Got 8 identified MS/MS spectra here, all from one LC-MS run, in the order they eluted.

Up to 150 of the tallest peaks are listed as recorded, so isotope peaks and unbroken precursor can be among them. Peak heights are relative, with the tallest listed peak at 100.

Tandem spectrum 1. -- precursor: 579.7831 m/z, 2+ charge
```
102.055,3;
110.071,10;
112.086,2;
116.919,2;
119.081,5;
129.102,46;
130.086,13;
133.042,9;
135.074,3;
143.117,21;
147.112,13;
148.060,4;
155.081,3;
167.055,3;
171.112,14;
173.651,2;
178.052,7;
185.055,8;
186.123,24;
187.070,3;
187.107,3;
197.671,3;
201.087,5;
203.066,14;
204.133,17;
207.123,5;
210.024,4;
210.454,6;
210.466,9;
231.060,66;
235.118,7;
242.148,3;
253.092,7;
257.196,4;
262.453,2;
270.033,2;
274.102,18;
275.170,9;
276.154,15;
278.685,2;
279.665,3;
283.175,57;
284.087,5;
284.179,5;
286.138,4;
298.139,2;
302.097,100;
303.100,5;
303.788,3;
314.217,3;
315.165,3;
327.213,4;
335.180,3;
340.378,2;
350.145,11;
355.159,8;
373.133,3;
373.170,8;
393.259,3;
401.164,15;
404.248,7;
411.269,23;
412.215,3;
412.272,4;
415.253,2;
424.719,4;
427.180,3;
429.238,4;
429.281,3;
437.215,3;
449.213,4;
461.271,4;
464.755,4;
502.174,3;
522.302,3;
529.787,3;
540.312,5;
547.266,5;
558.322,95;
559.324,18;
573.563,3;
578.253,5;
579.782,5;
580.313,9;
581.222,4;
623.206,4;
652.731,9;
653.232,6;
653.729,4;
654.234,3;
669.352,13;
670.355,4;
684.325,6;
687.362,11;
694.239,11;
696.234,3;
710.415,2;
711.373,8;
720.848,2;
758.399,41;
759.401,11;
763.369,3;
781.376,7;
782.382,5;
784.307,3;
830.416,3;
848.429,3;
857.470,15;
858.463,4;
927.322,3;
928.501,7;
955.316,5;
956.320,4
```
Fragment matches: 102.055 imm. E | 143.117 int(AV-CO) | 148.060 y1 | 155.081 int(PG) | 171.112 int(AV) | 186.123 int(GK) | 187.070 int(DA) | 201.087 int(AE) | 203.066 a2 | 231.060 b2 | 242.148 int(AVA) | 257.196 int(KK) | 274.102 a3 | 276.154 y2 | 279.665 y5++ | 283.175 int(PGK) | 284.087 b3-H2O | 284.179 int(PGK) isotope | 286.138 int(DAV) | 298.139 int(AEP) | 302.097 b3 | 303.100 b3 isotope | 314.217 int(GKK) | 335.180 y6-H2O++ | 355.159 int(AEPG) | 373.170 a4 | 401.164 b4 | 404.248 y3 | 411.269 int(PGKK) | 412.215 int(EPGK) | 412.272 int(PGKK) isotope | 429.238 y8++ | 461.271 y4 | 464.755 y9++ | 540.312 y5-H2O | 558.322 y5 | 559.324 y5 isotope | 579.782 parent++ | 669.352 y6-H2O | 670.355 y6-H2O isotope | 687.362 y6 | 758.399 y7 | 759.401 y7 isotope | 857.470 y8 | 928.501 y9
Best candidate: DDAVAEPGKKE
ID confidence: 0.99

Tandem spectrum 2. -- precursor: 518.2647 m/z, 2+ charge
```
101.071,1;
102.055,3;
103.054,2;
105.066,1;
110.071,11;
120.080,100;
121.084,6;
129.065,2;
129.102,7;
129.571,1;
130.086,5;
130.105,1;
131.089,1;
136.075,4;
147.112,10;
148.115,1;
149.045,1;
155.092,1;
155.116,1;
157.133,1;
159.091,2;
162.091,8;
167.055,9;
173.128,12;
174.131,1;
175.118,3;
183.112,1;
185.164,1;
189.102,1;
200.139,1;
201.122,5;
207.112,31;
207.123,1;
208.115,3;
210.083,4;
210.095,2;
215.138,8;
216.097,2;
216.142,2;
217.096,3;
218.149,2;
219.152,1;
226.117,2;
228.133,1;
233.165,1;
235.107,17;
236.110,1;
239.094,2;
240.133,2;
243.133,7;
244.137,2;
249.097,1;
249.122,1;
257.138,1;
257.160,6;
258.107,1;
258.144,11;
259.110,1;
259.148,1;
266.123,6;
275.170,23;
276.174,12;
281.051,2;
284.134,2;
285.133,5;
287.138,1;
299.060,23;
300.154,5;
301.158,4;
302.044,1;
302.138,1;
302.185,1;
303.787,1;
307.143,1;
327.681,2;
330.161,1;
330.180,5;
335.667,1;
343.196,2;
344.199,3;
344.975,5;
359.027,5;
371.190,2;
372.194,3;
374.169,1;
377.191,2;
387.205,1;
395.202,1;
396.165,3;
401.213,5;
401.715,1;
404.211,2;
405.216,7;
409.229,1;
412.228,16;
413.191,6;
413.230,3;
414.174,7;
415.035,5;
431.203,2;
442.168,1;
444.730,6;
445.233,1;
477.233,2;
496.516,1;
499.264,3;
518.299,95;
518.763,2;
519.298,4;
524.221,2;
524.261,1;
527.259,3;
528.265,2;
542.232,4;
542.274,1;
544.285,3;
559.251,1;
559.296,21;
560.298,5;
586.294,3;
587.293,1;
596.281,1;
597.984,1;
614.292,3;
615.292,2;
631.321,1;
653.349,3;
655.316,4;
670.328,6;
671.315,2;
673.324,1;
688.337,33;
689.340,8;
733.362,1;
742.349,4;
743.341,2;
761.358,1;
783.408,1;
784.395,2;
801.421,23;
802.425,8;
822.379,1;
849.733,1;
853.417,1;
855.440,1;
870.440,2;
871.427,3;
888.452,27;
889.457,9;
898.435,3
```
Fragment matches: 101.071 imm. Q | 102.055 imm. E | 110.071 imm. H | 120.080 imm. F | 121.084 imm. F isotope | 129.102 y1-H2O | 130.086 y1-NH3 | 130.105 y1-H2O isotope | 131.089 y1-NH3 isotope | 147.112 y1 | 148.115 y1 isotope | 173.128 int(SI-CO) | 174.131 int(SI-CO) isotope | 183.112 int(SI-H2O) | 201.122 int(SI) | 207.112 a2 | 208.115 a2 isotope | 215.138 int(IE-CO) | 216.142 int(IE-CO) isotope | 217.096 b2-H2O | 235.107 b2 | 236.110 b2 isotope | 243.133 int(IE) | 244.137 int(IE) isotope | 257.138 int(FH-CO) | 257.160 y2-H2O | 258.144 y2-NH3 | 259.148 y2-NH3 isotope | 266.123 int(HQ) | 275.170 y2 | 285.133 int(FH) | 330.161 int(SIE) | 330.180 b3-H2O | 335.667 y5-H2O++ | 395.202 y3-NH3 | 396.165 int(EFH-H2O) | 401.213 y6++ | 401.715 y6++ isotope | 412.228 y3 | 413.191 int(FHQ) | 413.230 y3 isotope | 414.174 int(EFH) | 444.730 y7++ | 445.233 y7++ isotope | 477.233 b4 | 527.259 int(IEFH) | 528.265 int(IEFH) isotope | 542.232 int(EFHQ) | 542.274 y4-NH3 | 559.296 y4 | 560.298 y4 isotope | 670.328 y5-H2O | 671.315 y5-NH3 | 688.337 y5 | 689.340 y5 isotope | 733.362 a6 | 743.341 b6-H2O | 761.358 b6 | 783.408 y6-H2O | 784.395 y6-NH3 | 801.421 y6 | 802.425 y6 isotope | 870.440 y7-H2O | 871.427 y7-NH3 | 888.452 y7 | 889.457 y7 isotope
Best candidate: FSIEFHQK
ID confidence: 0.99

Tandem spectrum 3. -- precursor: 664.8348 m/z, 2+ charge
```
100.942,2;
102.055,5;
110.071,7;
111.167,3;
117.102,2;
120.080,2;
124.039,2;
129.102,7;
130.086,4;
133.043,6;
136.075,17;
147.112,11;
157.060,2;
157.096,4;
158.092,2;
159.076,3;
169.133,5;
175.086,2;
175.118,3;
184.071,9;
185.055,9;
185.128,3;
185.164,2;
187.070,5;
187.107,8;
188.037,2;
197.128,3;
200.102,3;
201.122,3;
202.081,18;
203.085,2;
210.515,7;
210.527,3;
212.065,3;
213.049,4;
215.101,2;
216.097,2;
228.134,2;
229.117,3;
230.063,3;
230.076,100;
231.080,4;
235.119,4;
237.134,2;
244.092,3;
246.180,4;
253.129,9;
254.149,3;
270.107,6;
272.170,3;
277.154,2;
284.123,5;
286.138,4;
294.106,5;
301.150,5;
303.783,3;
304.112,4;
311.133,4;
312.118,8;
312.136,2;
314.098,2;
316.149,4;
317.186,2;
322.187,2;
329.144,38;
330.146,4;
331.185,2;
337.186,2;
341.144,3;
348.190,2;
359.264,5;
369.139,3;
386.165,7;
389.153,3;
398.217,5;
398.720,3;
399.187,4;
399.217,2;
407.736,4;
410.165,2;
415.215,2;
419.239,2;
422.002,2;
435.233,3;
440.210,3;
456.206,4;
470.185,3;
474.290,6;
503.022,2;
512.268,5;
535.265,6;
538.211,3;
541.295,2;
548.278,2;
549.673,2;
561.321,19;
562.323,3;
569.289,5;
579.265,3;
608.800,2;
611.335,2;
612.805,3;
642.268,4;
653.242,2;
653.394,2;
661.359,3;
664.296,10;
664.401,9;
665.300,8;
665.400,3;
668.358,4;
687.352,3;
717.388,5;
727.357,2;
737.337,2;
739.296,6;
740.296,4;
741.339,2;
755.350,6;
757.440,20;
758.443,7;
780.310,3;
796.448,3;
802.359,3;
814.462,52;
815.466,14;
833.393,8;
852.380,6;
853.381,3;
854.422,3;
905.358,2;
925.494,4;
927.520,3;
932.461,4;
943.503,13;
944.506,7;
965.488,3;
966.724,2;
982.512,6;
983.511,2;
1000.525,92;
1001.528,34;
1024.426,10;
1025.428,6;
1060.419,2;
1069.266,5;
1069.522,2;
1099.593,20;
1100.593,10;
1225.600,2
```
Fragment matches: 102.055 imm. E | 129.102 y1-H2O | 130.086 y1-NH3 | 147.112 y1 | 157.096 int(VG) | 159.076 int(GE-CO) | 169.133 int(PV-CO) | 187.070 int(GE) | 187.107 int(VS) | 197.128 int(PV) | 201.122 int(DI-CO) | 202.081 a2 | 203.085 a2 isotope | 212.065 b2-H2O | 213.049 b2-NH3 | 215.101 int(DV) | 229.117 int(DI) | 230.076 b2 | 231.080 b2 isotope | 244.092 int(GEG) | 246.180 y2 | 254.149 int(GPV) | 284.123 int(EGP) | 286.138 int(VGE) | 301.150 a3 | 311.133 b3-H2O | 312.118 b3-NH3 | 316.149 int(SDI) | 322.187 y6-NH3++ | 329.144 b3 | 330.146 b3 isotope | 341.144 int(GEGP) | 359.264 y3 | 369.139 b4-NH3 | 386.165 b4 | 399.187 int(PVSD) | 407.736 y8++ | 415.215 int(VSDI) | 474.290 y4 | 512.268 int(PVSDI) | 541.295 y11-H2O++ | 561.321 y5 | 562.323 y5 isotope | 611.335 int(PVSDIV) | 757.440 y7 | 758.443 y7 isotope | 796.448 y8-H2O | 814.462 y8 | 815.466 y8 isotope | 925.494 y9-H2O | 943.503 y9 | 944.506 y9 isotope | 982.512 y10-H2O | 983.511 y10-H2O isotope | 1000.525 y10 | 1001.528 y10 isotope | 1099.593 y11 | 1100.593 y11 isotope
Best candidate: NDVGEGPVSDIVK
ID confidence: 0.99

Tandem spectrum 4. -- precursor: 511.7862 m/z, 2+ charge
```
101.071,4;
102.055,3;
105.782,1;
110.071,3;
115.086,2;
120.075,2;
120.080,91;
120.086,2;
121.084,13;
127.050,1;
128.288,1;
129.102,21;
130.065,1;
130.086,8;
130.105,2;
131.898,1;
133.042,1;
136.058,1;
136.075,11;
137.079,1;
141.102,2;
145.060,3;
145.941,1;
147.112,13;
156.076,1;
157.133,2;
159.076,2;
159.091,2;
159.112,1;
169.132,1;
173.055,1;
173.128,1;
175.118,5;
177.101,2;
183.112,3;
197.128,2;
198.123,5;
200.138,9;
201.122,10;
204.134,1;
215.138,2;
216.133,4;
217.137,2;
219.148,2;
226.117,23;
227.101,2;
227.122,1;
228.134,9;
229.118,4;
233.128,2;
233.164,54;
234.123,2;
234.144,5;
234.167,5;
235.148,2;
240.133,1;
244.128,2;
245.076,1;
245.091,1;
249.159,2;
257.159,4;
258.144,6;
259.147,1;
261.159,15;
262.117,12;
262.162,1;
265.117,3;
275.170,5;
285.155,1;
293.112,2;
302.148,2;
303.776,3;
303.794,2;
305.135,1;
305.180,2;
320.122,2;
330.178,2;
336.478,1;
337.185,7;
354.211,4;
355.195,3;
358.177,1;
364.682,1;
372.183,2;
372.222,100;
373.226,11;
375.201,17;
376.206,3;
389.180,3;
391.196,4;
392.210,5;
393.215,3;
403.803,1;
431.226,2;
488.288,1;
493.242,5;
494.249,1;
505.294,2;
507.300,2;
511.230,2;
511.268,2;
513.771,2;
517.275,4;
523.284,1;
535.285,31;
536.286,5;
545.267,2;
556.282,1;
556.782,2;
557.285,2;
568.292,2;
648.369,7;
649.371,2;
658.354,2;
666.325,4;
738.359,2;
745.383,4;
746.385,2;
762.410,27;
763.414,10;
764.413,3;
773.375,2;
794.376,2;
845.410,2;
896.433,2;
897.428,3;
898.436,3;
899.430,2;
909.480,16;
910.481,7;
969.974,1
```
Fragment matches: 101.071 imm. Q | 120.080 imm. F | 121.084 imm. F isotope | 129.102 y1-H2O | 130.086 y1-NH3 | 130.105 y1-H2O isotope | 136.075 imm. Y | 137.079 imm. Y isotope | 147.112 y1 | 198.123 int(PQ-CO) | 200.138 int(NI-CO) | 226.117 int(PQ) | 227.122 int(PQ) isotope | 228.134 int(NI) | 233.164 a2 | 234.123 int(FN-CO) | 234.167 a2 isotope | 257.159 y2-H2O | 258.144 y2-NH3 | 259.147 y2-NH3 isotope | 261.159 b2 | 262.117 int(FN) | 262.162 b2 isotope | 275.170 y2 | 354.211 y3-H2O | 355.195 y3-NH3 | 358.177 b3-NH3 | 372.222 y3 | 373.226 y3 isotope | 375.201 b3 | 376.206 b3 isotope | 389.180 int(YPQ) | 391.196 int(NIY) | 488.288 b4 | 517.275 y4-H2O | 535.285 y4 | 536.286 y4 isotope | 648.369 y5 | 649.371 y5 isotope | 745.383 y6-NH3 | 746.385 y6-NH3 isotope | 762.410 y6 | 763.414 y6 isotope | 764.413 y6 2nd isotope | 909.480 y7 | 910.481 y7 isotope
Best candidate: IFNIYPQK
ID confidence: 0.99
Likely co-fragmented peptide: DGFVSKDEFLSASK, 3+, precursor 510.59. Ions: 173.055 b2 | 234.144 y2 | 305.180 y3 | 320.122 b3 | 392.210 y4 | 505.294 y5 | 896.433 y8

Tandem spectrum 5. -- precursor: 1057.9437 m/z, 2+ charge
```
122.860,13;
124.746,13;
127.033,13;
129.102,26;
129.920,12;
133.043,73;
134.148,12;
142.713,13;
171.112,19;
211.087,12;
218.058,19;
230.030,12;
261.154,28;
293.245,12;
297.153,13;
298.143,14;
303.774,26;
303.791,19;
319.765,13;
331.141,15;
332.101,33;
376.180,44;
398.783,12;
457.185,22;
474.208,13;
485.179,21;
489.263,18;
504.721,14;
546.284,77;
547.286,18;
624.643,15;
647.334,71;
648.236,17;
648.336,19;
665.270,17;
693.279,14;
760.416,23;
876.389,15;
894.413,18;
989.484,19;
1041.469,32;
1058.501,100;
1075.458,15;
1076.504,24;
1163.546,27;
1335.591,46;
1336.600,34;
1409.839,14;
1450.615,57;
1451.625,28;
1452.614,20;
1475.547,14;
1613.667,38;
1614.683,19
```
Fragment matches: 129.102 y1-H2O | 133.043 imm. C(cam) | 171.112 b2 | 218.058 int(C[Carbamidomethyl]G) | 261.154 y2 | 331.141 b3 | 332.101 int(C[Carbamidomethyl]GN) | 376.180 y3 | 485.179 b5-NH3 | 489.263 y4 | 546.284 y5 | 547.286 y5 isotope | 647.334 y6 | 648.236 b6-NH3 | 648.336 y6 isotope | 665.270 b6 | 760.416 y7 | 989.484 y9 | 1076.504 y10 | 1163.546 y11 | 1335.591 y13 | 1336.600 y13 isotope | 1450.615 y14 | 1451.625 y14 isotope | 1613.667 y15 | 1614.683 y15 isotope
Best candidate: GLC[Carbamidomethyl]GNYDGDSSNDLTGLDNK
ID confidence: 0.99

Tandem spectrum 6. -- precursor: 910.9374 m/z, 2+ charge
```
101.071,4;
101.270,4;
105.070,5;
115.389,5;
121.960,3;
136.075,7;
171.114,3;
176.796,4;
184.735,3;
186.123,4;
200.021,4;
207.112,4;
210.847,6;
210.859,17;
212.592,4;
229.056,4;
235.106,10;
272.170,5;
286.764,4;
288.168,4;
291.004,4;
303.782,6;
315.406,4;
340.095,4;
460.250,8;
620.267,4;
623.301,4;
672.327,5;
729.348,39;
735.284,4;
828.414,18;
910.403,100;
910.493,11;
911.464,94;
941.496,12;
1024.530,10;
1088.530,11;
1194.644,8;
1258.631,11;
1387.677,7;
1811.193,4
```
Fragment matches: 101.071 imm. Q | 136.075 imm. Y | 207.112 a2 | 235.106 b2 | 272.170 y2 | 460.250 y4 | 620.267 b6 | 672.327 y6 | 729.348 y7 | 828.414 y8 | 941.496 y9 | 1024.530 y10-CH4SO | 1088.530 y10 | 1194.644 y12-CH4SO | 1258.631 y12 | 1387.677 y13
Best candidate: YAAQEGIM[Oxidation]IVGPDTSPR
ID confidence: 0.90

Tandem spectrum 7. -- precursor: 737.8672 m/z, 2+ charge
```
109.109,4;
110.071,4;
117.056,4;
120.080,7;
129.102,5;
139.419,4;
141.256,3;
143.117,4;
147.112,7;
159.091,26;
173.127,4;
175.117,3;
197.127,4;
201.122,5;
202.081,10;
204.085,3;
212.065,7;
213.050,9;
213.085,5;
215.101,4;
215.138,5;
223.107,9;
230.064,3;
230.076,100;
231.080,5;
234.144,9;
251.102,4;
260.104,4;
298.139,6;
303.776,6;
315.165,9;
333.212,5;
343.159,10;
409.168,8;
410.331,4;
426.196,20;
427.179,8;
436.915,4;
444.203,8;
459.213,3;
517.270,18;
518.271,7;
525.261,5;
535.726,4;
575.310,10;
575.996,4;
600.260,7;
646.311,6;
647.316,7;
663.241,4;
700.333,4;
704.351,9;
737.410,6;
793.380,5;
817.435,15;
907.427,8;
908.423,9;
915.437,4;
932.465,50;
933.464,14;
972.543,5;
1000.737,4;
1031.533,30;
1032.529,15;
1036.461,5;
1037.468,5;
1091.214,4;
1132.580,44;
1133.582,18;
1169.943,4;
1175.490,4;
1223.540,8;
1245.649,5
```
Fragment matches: 129.102 y1-H2O | 147.112 y1 | 173.127 int(TV-CO) | 197.127 int(IT-H2O) | 201.122 int(TV) | 202.081 a2 | 212.065 b2-H2O | 213.050 b2-NH3 | 215.101 int(VD) | 215.138 int(IT) | 230.076 b2 | 231.080 b2 isotope | 234.144 y2 | 315.165 a3 | 333.212 y3 | 343.159 b3 | 426.196 b4-H2O | 427.179 b4-NH3 | 444.203 b4 | 525.261 b5-H2O | 575.310 y5 | 704.351 y6 | 817.435 y7 | 915.437 y8-NH3 | 932.465 y8 | 933.464 y8 isotope | 1031.533 y9 | 1032.529 y9 isotope | 1132.580 y10 | 1133.582 y10 isotope
Best candidate: DNITVDLENQVSK
ID confidence: 0.99

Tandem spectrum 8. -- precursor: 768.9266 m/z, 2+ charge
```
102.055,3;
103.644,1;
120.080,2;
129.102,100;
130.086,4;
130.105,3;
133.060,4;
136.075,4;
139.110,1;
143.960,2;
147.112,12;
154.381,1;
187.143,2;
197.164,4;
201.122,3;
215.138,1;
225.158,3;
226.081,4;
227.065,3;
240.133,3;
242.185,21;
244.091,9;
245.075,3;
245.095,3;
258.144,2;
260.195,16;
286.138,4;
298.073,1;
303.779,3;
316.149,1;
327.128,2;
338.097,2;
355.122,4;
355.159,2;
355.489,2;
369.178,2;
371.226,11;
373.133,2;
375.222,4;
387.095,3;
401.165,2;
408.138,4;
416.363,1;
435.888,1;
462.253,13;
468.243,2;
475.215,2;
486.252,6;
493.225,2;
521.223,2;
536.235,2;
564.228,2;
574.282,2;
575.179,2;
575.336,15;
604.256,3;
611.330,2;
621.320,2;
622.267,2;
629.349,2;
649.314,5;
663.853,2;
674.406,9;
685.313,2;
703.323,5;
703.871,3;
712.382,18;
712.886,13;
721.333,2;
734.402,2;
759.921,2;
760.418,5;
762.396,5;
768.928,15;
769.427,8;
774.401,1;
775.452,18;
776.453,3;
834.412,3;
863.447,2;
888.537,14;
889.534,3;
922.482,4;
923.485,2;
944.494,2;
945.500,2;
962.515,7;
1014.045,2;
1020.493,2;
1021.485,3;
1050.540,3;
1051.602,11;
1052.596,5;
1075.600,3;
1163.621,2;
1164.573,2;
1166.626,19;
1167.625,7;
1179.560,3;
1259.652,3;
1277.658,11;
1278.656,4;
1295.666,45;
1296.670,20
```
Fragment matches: 102.055 imm. E | 129.102 y1-H2O | 130.086 y1-NH3 | 130.105 y1-H2O isotope | 136.075 imm. Y | 147.112 y1 | 187.143 int(LT-CO) | 201.122 int(TV) | 215.138 int(LT) | 225.158 b2-NH3 | 227.065 int(ED-H2O) | 240.133 int(KE-H2O) | 242.185 b2 | 245.075 int(ED) | 258.144 int(KE) | 260.195 y2 | 316.149 int(LSD) | 371.226 b3 | 375.222 y3 | 408.138 int(EDY) | 462.253 y4 | 468.243 b4-H2O | 486.252 b4 | 493.225 int(DYLT) | 521.223 int(EDYL) | 536.235 int(KEDY) | 575.336 y5 | 621.320 a5 | 649.314 b5 | 674.406 y6 | 703.871 y12-NH3++ | 712.382 y12++ | 712.886 y12++ isotope | 734.402 a6 | 759.921 parent-H2O++ | 760.418 parent-NH3++ | 762.396 b6 | 768.928 parent++ | 769.427 parent++ isotope | 775.452 y7 | 776.453 y7 isotope | 863.447 b7 | 888.537 y8 | 889.534 y8 isotope | 944.494 b8-H2O | 945.500 b8-H2O isotope | 962.515 b8 | 1051.602 y9 | 1052.596 y9 isotope | 1075.600 b9 | 1166.626 y10 | 1167.625 y10 isotope | 1259.652 b11-H2O | 1277.658 b11 | 1278.656 b11 isotope | 1295.666 y11 | 1296.670 y11 isotope
Best candidate: LKEDYLTVLSDLK
ID confidence: 0.99

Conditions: Sample species: Actinia fragacea. Enzyme: trypsin. The fragmentation method was HCD, and the measurements were made on Q Exactive HF.